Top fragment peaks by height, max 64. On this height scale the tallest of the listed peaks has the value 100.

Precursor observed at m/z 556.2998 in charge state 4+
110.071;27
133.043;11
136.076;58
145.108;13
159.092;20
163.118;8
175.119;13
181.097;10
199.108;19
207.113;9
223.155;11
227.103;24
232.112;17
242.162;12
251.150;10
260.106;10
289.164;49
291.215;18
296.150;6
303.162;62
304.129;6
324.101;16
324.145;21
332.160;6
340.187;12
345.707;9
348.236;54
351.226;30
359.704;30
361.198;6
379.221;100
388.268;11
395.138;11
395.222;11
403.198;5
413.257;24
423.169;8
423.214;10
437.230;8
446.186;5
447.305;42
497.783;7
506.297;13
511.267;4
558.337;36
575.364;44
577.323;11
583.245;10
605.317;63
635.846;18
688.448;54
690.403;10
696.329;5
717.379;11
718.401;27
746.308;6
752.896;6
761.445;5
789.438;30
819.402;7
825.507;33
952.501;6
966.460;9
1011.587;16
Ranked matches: {"(itraq4)-PHPELAYC(cam)VWHIQVGK(itraq4)": "99%"}
Modified residues: an iTRAQ 4-plex tag on the N-terminus, carbamidomethylation on C8 and an iTRAQ 4-plex tag on K16 | Calculated monoisotopic mass: 2221.1710 Da | Explained intensity: 87% | Bond coverage: 13 of 15 | From protein: CUB and zona pellucida-like domain-containing protein 1 (Cuzd1, P70412) | Observed mass: 2221.170 Da | Order not shown by the fragments: P3-E4, C8-V9
Fragment assignments:
110.071,H immonium
133.043,C(cam) immonium
136.076,Y immonium
145.108,whole tag
159.092,W immonium
199.108,internal-PE-CO
223.155,internal-HI-CO
227.103,internal-PE
232.112,internal-C(cam)V-CO
242.162,b1
251.150,internal-HI
260.106,internal-C(cam)V
291.215,y1
296.150,internal-WH-CO
303.162,b4(2+)
324.101,internal-YC(cam)
324.145,internal-WH
340.187,internal-PEL
348.236,y2
351.226,a2
359.704,b5(2+)
379.221,b2
395.138,internal-AYC(cam)
395.222,b6(2+)
413.257,y6(2+)
423.169,internal-YC(cam)V
423.214,internal-VWH
437.230,internal-WHI
446.186,internal-C(cam)VW
447.305,y3
497.783,y7-NH3(2+)
506.297,y7(2+)
558.337,y4-NH3
575.364,y4
577.323,a4
583.245,internal-C(cam)VWH
605.317,b4
635.846,y9(2+)
688.448,y5
690.403,a5
717.379,y10(2+)
718.401,b5
752.896,y11(2+)
761.445,a6
789.438,b6
825.507,y6
952.501,b7
1011.587,y7

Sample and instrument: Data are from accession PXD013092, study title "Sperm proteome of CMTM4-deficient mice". Taxonomy: Mus musculus. Sample conditions: material: sperm; itraq mix: Cmtm4 knockout and wild type. The protease used was trypsin. MS used: Q Exactive.